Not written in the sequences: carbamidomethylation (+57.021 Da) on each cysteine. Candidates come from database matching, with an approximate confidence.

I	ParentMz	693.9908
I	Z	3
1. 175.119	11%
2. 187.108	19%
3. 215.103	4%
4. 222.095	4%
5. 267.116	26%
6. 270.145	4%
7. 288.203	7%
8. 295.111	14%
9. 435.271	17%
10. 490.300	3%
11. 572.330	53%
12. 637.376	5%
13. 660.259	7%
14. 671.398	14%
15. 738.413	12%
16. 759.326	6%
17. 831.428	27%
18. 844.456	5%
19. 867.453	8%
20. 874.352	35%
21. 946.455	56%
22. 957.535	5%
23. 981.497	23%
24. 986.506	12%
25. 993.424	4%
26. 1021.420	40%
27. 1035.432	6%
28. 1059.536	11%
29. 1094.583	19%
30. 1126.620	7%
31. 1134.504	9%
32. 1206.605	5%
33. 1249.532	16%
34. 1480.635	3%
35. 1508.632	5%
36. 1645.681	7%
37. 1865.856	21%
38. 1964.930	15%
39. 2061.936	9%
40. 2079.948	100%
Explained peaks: precursor+ 2079.948; y7+ 946.455; y4+ 572.330; b9+ 1021.420; b8+ 874.352; y6+ 831.428; y15+ 1865.856; a2+ 187.108; y3+ 435.271; b11+ 1249.532; y16+ 1964.930; y5+ 671.398; y1+ 175.119; y8+ 1059.536; b10+ 1134.504; y2+ 288.203; b14+ 1645.681; b7+ 759.326; b13+ 1508.632; y9+ 1206.605; b2+ 215.103; a9+ 993.424; a13+ 1480.635
Best match: DVGSRDEDFIDCVHFIR - 99%
Share of listed intensity explained: 74%; Bonds covered: 12 of 16; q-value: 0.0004; Measured neutral mass: 2078.951 Da; Order taken from the database: G3-E7

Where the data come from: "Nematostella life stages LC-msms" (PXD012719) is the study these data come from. Sample organism: Nematostella vectensis. Protein cleavage by trypsin. Spectra were acquired on Q Exactive. The peak lists were processed by MaxQuant, which moves fragments of known charge to their 1+ m/z.